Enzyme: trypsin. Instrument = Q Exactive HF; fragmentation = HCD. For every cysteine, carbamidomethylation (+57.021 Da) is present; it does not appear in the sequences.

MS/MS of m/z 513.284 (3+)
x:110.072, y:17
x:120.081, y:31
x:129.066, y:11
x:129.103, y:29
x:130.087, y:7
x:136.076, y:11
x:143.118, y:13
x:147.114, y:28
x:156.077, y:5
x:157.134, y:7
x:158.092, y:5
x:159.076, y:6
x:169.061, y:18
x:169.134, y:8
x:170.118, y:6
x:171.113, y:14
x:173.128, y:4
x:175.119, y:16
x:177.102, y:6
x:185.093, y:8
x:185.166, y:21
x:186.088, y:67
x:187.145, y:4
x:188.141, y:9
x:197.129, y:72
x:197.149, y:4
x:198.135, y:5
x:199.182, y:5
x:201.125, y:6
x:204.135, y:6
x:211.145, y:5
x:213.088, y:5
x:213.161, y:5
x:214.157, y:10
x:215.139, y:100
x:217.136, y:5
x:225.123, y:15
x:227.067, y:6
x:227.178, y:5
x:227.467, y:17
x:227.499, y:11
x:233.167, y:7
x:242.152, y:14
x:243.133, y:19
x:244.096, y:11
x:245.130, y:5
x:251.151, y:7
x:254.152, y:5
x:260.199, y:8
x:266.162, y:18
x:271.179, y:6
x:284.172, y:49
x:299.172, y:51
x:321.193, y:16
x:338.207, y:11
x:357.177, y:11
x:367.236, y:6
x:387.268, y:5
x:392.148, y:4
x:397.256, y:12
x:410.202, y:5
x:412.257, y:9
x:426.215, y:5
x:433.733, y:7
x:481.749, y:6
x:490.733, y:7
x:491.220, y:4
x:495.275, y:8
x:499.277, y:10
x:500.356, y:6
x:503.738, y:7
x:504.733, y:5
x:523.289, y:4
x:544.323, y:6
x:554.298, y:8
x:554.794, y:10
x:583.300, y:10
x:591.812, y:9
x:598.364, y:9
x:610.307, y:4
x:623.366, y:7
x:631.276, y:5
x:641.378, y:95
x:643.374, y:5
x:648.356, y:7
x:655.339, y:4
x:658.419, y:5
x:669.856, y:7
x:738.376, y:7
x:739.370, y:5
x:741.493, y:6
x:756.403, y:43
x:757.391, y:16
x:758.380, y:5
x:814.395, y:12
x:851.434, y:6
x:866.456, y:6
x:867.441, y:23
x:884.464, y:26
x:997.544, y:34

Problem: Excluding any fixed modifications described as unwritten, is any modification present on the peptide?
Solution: No modifications to list.

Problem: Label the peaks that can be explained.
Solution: 147.114 = y1 +K; 284.172 = y2 +H; 397.256 = y3 +L; 544.323 = y4 +F; 641.378 = y5 +P; 321.193 = y5^2+; 756.403 = y6 +D; 884.464 = y7 +Q; 997.544 = y8 +L; 499.277 = y8^2+; 591.812 = y10^2+ +GQ; 648.356 = y11^2+ +L; 243.133 = b2 +EI; 129.103 = y1-H2O; 130.087 = y1-NH3; 266.162 = y2-H2O; 739.370 = y6-NH3; 866.456 = y7-H2O; 867.441 = y7-NH3; 433.733 = y7-H2O^2+; 554.298 = y9-H2O^2+; 554.794 = y9-NH3^2+; 583.300 = y10-NH3^2+; 225.123 = b2-H2O; 338.207 = b3-H2O; 523.289 = b5-H2O; 215.139 = a2; 143.118 = int(LG-CO); 158.092 = int(GQ-CO); 171.113 = int(LG); 185.093 = int(DP-CO); 186.088 = int(GQ); 213.088 = int(DP); 245.130 = int(PF); 251.151 = int(LH); 299.172 = int(LGQ); 357.177 = int(LQD); 412.257 = int(ILGQ); 110.072 = Imm-H; 120.081 = Imm-F

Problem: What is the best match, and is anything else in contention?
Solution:
#1 EILGQLQDPFLHK	very high, 99%

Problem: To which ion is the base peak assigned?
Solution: You are looking at a2 at m/z 215.139, which corresponds to the first 2 residues (EI), charge 1+, minus CO.

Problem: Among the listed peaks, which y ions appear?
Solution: y1, y2, y3, y4, y5, y6, y7, y8, y10 and y11.